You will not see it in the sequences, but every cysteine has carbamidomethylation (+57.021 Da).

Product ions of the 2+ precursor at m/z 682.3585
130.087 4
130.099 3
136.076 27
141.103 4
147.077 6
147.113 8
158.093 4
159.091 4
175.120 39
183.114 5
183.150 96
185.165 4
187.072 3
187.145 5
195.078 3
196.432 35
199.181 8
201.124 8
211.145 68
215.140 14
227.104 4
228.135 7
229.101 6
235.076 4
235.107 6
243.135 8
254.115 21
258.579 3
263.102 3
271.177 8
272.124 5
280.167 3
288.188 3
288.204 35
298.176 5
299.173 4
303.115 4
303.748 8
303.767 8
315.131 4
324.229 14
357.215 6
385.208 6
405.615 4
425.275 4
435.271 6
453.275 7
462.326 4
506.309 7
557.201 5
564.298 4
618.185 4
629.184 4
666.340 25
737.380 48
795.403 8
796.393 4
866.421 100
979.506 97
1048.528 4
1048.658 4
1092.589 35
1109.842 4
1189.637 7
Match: SSPLLEACAFLR
Estimated confidence: 0.99
Modifications: only the fixed ones; Molecular formula: C60H98N16O18S; Calculated monoisotopic mass: 1362.6966 Da; Precursor mass error: +4.3 ppm; Backbone bonds with an ion: 10 of 11; Species: Equus caballus; Termini: one end was not made by the enzyme; Residues the ladder does not order: none
Ions assigned:
130.087 4 none
130.099 3 none
136.076 27 none
141.103 4 none
147.077 6 a2
147.113 8 none
158.093 4 y1-NH3
159.091 4 none
175.120 39 y1
183.114 5 none
183.150 96 internal PL-CO
185.165 4 none
187.072 3 none
187.145 5 none
195.078 3 none
196.432 35 none
199.181 8 none
201.124 8 none
211.145 68 internal PL
215.140 14 internal LE-CO
227.104 4 none
228.135 7 none
229.101 6 none
235.076 4 none
235.107 6 none
243.135 8 internal LE
254.115 21 b3-H2O
258.579 3 none
263.102 3 none
271.177 8 y2-NH3
272.124 5 b3
280.167 3 internal SPL-H2O
288.188 3 none
288.204 35 y2
298.176 5 internal SPL
299.173 4 none
303.115 4 internal ACA
303.748 8 none
303.767 8 none
315.131 4 none
324.229 14 internal PLL
357.215 6 a4
385.208 6 b4
405.615 4 none
425.275 4 none
435.271 6 y3
453.275 7 internal PLLE
462.326 4 none
506.309 7 y4
557.201 5 none
564.298 4 none
618.185 4 none
629.184 4 none
666.340 25 y5
737.380 48 y6
795.403 8 none
796.393 4 none
866.421 100 y7
979.506 97 y8
1048.528 4 none
1048.658 4 none
1092.589 35 y9
1109.842 4 none
1189.637 7 y10

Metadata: The biological material was derived from Equus caballus. Sample conditions: material: dental pulp of cheek tooth; extract: guanidine hydrochloride extract. The peptides result from digestion with trypsin. Spectra were acquired on Q Exactive HF.